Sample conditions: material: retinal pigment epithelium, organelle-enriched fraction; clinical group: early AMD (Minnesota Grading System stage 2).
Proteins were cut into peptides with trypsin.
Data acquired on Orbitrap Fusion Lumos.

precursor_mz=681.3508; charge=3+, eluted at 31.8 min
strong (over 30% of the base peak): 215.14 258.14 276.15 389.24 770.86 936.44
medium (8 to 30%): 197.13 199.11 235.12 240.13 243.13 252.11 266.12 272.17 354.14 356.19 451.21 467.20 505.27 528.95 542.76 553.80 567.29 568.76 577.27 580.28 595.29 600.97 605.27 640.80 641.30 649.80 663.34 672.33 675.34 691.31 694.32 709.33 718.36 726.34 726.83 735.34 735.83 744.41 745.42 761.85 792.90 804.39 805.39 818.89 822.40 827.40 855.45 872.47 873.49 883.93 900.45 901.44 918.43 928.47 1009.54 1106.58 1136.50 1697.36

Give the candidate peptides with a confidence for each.
EISQHNINPHQGNAILEK (0.99)

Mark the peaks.
- a2, 215.14
- int. PH, 235.12
- b2, 243.13
- int. HN, 252.11
- y2-H2O, 258.14
- int. QH, 266.12
- y2, 276.15
- int. GNAI, 356.19
- y3, 389.24
- y9++, 505.27
- y10++, 553.80
- int. PHQGNA, 605.27
- b11-H2O++, 640.80
- b11-NH3++, 641.30
- b11++, 649.80
- prec-H2O+++, 675.34
- b6-H2O, 691.31
- b6, 709.33
- b13-H2O++, 726.34
- b13-NH3++, 726.83
- b13++, 735.34
- y7, 744.41
- b14-H2O++, 761.85
- b14++, 770.86
- b7-H2O, 804.39
- b15-NH3++, 818.89
- b7, 822.40
- b15++, 827.40
- y8-NH3, 855.45
- y8, 872.47
- y16++, 900.45
- b8-H2O, 918.43
- b8, 936.44
- y9, 1009.54
- y10, 1106.58